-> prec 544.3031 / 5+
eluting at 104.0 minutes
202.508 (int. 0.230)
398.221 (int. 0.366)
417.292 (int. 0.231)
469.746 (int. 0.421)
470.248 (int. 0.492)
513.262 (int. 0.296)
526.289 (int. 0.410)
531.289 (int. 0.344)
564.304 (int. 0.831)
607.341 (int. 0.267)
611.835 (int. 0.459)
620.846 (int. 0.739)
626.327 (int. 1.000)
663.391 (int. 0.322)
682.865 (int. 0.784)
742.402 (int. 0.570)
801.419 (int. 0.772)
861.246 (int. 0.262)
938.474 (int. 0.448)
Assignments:
  626.33 y11++
  564.30 b9++
  682.87 y12++
  801.42 y7
  620.85 b10++
  742.40 b6
  470.25 y8++ isotope
  611.84 b10-H2O++
  938.47 y8
  469.75 y8++
  526.29 y9++
  531.29 y4
Candidate sequences: {"KEIEELKQELILAEIHNGVEQVR": "high, 90%"}
Modifications: none
Calculated mass: 2716.4759 Da
Bond coverage: 9 of 22
Source protein: Aminoacyl tRNA synthase complex-interacting multifunctional protein 1 (Aimp1, P31230)
Taxon: Mus musculus
Neutral mass: 2716.479 Da

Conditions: The sample originates from Mus musculus. The proteins underwent trypsin digestion. The mass spectrometer used was Orbitrap Exploris 480, with HCD as the fragmentation method.